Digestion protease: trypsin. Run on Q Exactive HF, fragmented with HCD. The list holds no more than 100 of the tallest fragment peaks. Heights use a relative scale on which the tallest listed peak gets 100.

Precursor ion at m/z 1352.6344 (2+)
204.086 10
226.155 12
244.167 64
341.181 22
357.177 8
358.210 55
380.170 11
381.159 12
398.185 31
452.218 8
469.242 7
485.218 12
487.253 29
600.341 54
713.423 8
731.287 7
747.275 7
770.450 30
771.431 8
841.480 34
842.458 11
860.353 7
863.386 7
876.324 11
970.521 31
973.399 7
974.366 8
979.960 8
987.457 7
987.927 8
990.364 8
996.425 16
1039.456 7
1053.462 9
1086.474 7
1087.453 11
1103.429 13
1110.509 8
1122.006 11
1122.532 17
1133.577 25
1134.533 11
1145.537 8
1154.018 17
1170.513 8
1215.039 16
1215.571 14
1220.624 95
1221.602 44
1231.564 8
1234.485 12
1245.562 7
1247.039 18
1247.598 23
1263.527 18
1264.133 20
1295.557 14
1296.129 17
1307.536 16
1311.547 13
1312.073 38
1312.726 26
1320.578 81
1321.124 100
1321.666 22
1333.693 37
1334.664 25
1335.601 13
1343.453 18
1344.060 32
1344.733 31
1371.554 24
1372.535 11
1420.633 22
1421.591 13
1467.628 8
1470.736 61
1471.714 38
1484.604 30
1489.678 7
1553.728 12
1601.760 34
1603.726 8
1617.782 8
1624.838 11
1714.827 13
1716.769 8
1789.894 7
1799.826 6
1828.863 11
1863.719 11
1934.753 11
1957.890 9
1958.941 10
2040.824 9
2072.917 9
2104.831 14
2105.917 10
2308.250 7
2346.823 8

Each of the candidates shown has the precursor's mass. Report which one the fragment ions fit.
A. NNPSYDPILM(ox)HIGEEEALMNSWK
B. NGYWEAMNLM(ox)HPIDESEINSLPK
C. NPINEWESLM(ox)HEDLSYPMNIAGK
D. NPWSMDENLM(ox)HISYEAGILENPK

(D)
b and y ions with a match: 0 for A, 1 for B, 1 for C and 24 for D.

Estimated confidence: high
Other candidates: NPWSM(ox)DENLMHISYEAGILENPK [very low]
Peak assignments for the leading candidate: 226.155 -> y2-H2O+, 244.167 -> y2+, 341.181 -> y3-NH3+, 357.177 -> int(ENL), 358.210 -> y3+, 380.170 -> b3-H2O+, 381.159 -> b3-NH3+, 398.185 -> b3+, 469.242 -> y4-H2O+, 485.218 -> b4+, 487.253 -> y4+, 600.341 -> y5+, 713.423 -> y6+, 731.287 -> b6+, 770.450 -> y7+, 841.480 -> y8+, 970.521 -> y9+, 974.366 -> b8+, 996.425 -> b17++, 1087.453 -> b9+, 1110.509 -> y19++, 1133.577 -> y10+, 1145.537 -> y20-NH3++, 1154.018 -> y20++, 1220.624 -> y11+, 1234.485 -> b10+, 1333.693 -> y12+, 1371.554 -> b11+, 1420.633 -> b12-CH4SO+, 1467.628 -> b12-NH3+, 1470.736 -> y13+, 1484.604 -> b12+, 1617.782 -> y14+